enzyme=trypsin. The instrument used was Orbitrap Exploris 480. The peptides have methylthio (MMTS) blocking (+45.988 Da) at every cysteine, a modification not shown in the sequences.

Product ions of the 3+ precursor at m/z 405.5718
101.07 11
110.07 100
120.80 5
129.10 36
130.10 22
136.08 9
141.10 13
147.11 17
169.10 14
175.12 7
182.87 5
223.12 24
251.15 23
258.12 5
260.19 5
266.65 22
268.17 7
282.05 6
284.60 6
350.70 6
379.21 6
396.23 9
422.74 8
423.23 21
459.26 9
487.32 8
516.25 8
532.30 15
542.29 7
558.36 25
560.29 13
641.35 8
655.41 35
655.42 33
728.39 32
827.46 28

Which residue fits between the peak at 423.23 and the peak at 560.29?
The two peaks differ by 137.06; this matches histidine (H), residue mass 137.06.

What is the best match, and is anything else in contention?
HLATHPAVQLK (99%)

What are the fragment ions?
y1 = 147.11; y2 = 260.19; y4 = 487.32; y5 = 558.36; y6 = 655.42; b2 = 251.15; b4 = 423.23; b5 = 560.29; b7 = 728.39; b8 = 827.46; y1-H2O = 129.10; b5-H2O = 542.29; a5 = 532.30; int(PA-CO) = 141.10; int(PA) = 169.10; int(PAV) = 268.17; int(PAVQ) = 396.23; imm(Q) = 101.07; imm(H) = 110.07

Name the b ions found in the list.
b2, b4, b5, b7 and b8.

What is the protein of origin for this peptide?
Vitellogenin-like (AOXY_G13922, A0AAD8G1Q3, Acipenser oxyrinchus), residues 1371 to 1381.